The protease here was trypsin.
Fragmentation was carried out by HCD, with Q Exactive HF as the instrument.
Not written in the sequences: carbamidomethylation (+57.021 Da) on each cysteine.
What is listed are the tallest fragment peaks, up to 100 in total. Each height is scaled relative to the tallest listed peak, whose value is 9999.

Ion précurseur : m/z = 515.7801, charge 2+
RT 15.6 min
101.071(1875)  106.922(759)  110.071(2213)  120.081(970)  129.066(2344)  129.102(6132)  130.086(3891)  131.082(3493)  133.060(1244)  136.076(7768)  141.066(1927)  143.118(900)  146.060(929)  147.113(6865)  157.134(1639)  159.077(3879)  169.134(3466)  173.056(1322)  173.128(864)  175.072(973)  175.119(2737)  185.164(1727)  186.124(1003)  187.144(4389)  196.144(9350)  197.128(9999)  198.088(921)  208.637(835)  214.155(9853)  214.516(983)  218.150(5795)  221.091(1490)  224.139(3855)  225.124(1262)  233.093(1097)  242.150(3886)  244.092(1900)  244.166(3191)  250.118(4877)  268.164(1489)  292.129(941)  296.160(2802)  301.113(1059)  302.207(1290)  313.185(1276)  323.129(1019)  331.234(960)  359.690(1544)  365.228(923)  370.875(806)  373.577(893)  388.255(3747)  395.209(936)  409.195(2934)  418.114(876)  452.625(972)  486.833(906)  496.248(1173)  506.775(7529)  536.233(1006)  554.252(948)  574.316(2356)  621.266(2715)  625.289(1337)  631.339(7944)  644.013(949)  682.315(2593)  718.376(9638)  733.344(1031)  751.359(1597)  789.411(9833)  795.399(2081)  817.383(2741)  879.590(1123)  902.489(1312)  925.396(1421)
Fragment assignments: {"147.113": "y1", "218.150": "y2", "331.234": "y3", "388.255": "y4", "574.316": "y6", "631.339": "y7", "718.376": "y8", "359.690": "y8^2", "789.411": "y9", "395.209": "y9^2", "902.489": "y10", "242.150": "b2", "313.185": "b3", "129.102": "y1-H2O", "130.086": "y1-NH3", "224.139": "b2-H2O", "225.124": "b2-NH3", "296.160": "b3-NH3", "496.248": "b6-H2O", "625.289": "b7-H2O", "682.315": "b8-H2O", "795.399": "b9-H2O", "101.071": "a1", "214.155": "a2", "506.775": "precursor-H2O^2", "131.082": "int AS-CO", "141.066": "int AS-H2O", "159.077": "int AS", "244.092": "int GGE", "301.113": "int GGEG"}
Suggested sequence: QLASGGEGLAK - 99%
Mods: none; Elemental formula: C43H75N13O16; Monoisotopic mass: 1029.5455 Da; Mass error: +0.2 ppm; Cleavages seen: 9 of 10; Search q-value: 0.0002; Observed mass: 1029.546 Da; Termini: one end was not made by the enzyme; Residues whose order the peaks leave open: G6-E7